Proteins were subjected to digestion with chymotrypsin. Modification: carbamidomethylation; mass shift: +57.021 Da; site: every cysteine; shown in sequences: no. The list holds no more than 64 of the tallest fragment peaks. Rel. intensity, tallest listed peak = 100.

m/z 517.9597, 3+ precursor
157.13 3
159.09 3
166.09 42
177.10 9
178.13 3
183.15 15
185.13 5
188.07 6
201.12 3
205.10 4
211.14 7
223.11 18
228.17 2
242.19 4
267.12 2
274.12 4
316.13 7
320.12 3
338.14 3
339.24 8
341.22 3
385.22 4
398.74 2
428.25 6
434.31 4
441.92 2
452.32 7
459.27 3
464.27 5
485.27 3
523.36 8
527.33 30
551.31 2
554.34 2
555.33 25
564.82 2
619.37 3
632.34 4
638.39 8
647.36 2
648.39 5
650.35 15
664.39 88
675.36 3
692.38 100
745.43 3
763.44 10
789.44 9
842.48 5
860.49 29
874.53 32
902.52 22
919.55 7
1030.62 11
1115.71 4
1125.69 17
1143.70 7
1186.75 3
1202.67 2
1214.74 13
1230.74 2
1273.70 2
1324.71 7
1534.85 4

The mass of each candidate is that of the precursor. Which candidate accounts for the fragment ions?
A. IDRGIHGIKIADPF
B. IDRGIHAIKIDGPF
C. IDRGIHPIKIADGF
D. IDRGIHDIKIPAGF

The answer is C, IDRGIHPIKIADGF. Matching the b and y ions to the spectrum gives 5 for A, 7 for B, 14 for C and 6 for D.

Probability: 0.99
Assigned peaks: [(157.13, "internal-IA-28"), (166.09, "y1"), (183.15, "internal-PI-28"), (185.13, "internal-IA"), (201.12, "a2"), (205.10, "y2-18"), (211.14, "internal-PI"), (223.11, "y2"), (242.19, "internal-IK"), (320.12, "y3-18"), (338.14, "y3"), (339.24, "internal-PIK"), (385.22, "b3"), (428.25, "internal-KIAD"), (441.92, "y12^3"), (452.32, "internal-PIKI"), (464.27, "internal-RGIH"), (523.36, "internal-PIKIA"), (527.33, "a5"), (555.33, "b5"), (632.34, "y6-18"), (638.39, "internal-PIKIAD"), (650.35, "y6"), (664.39, "a6"), (675.36, "b6-17"), (692.38, "b6"), (745.43, "y7-18"), (763.44, "y7"), (789.44, "b7"), (842.48, "y8-18"), (860.49, "y8"), (874.53, "a8"), (902.52, "b8"), (1030.62, "b9"), (1115.71, "a10"), (1125.69, "b10-18"), (1143.70, "b10"), (1186.75, "a11"), (1214.74, "b11")]